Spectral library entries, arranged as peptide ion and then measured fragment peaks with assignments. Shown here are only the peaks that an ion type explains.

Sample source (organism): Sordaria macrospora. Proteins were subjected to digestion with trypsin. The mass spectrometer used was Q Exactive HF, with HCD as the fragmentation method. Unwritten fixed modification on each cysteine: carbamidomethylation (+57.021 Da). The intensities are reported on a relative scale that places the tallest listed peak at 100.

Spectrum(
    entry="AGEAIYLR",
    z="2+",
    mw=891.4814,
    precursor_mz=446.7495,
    masses=[84.045,86.097,101.072,102.056,129.066,136.076,159.077,175.119,183.075,187.072,201.088,230.113,249.160,258.109,271.178,277.155,288.203,329.145,434.239,451.268,564.351,635.388,764.430,821.450],
    heights=[18.21,49.49,24.26,61.04,62.89,24.52,5.37,54.98,3.41,35.06,21.78,6.87,17.57,53.47,17.15,14.88,27.69,6.82,14.61,100.00,61.52,78.27,8.18,13.75],
    label=["immonium E-H2O","immonium L/I","a2","immonium E","b2","immonium Y","internal GE-CO","y1","internal EA-H2O","internal GE","internal EA","a3","internal IY-CO","b3","y2-NH3","internal IY","y2","b4","y3-NH3","y3","y4","y5","y6","y7"]
)
Match probability: 0.99

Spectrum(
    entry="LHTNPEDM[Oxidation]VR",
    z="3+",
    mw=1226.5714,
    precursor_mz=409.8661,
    masses=[110.072,175.120,223.156,251.149,357.223,421.224,448.233,449.216,466.242,472.252,536.249,647.284],
    heights=[44.34,13.38,12.14,100.00,18.86,15.47,17.99,12.26,67.63,80.27,49.02,12.13],
    label=["immonium H","y1","a2","b2","y3-CH4SO","y3","b4-H2O","b4-NH3","b4","y4-CH4SO","y4","y5-H2O"]
)
Match probability: 0.99

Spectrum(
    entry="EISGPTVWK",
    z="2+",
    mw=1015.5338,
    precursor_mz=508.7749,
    masses=[72.082,84.045,84.082,86.097,102.056,117.066,129.103,130.087,145.062,147.113,159.092,181.097,199.108,215.140,225.124,243.135,312.155,316.165,333.193,432.260,533.308,630.366,687.389,774.417],
    heights=[12.00,12.77,20.48,56.15,11.91,2.97,15.88,9.93,4.94,17.38,3.58,3.20,3.39,100.00,10.31,3.64,4.53,4.17,37.01,13.28,4.09,15.67,8.97,24.73],
    label=["immonium V","immonium E-H2O","immonium K-NH3","immonium L/I","a1","internal SG-CO","y1-H2O","y1-NH3","internal SG","y1","immonium W","internal PT-H2O","internal PT","a2","b2-H2O","b2","b3-H2O","y2-NH3","y2","y3","y4","y5","y6","y7"]
)
Match probability: 0.99